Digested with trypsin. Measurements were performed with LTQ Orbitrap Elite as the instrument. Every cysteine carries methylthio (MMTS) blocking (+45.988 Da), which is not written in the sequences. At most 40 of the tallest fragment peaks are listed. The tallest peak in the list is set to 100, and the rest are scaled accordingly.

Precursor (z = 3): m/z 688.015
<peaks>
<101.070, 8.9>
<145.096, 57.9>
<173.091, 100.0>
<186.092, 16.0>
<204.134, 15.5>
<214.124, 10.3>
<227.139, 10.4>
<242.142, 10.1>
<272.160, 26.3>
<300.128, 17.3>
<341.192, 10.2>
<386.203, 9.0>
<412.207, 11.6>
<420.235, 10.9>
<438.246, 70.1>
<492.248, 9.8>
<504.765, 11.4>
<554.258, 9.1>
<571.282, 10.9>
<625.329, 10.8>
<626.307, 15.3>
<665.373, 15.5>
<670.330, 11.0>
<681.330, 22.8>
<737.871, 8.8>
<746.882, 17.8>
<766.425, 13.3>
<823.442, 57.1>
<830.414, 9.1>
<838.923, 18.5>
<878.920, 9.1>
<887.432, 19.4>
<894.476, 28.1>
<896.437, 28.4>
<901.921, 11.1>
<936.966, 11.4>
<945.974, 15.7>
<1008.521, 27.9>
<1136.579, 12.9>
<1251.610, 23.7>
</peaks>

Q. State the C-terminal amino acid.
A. That is lysine (K).

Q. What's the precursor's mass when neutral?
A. M = (m/z − 1.00728) × 3 = 2061.023 Da.

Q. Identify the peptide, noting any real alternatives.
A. TAVNGQLQNGANAGTNLPHGK
P(correct): 90%
Also possible: none

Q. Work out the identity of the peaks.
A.
101.07	immonium Q
145.10	a2
173.09	b2
204.13	y2
272.16	b3
300.13	internal-NGQ
341.19	y3
386.20	b4
420.24	y4-H2O
438.25	y4
504.77	y10(2+)
554.26	b6-NH3
571.28	b6
665.37	y6
681.33	y14-NH3(2+)
737.87	y15-NH3(2+)
766.43	y7
823.44	y8
830.41	y17-NH3(2+)
838.92	y17(2+)
887.43	y18-NH3(2+)
894.48	y9
936.97	y19-NH3(2+)
1008.52	y10
1136.58	y12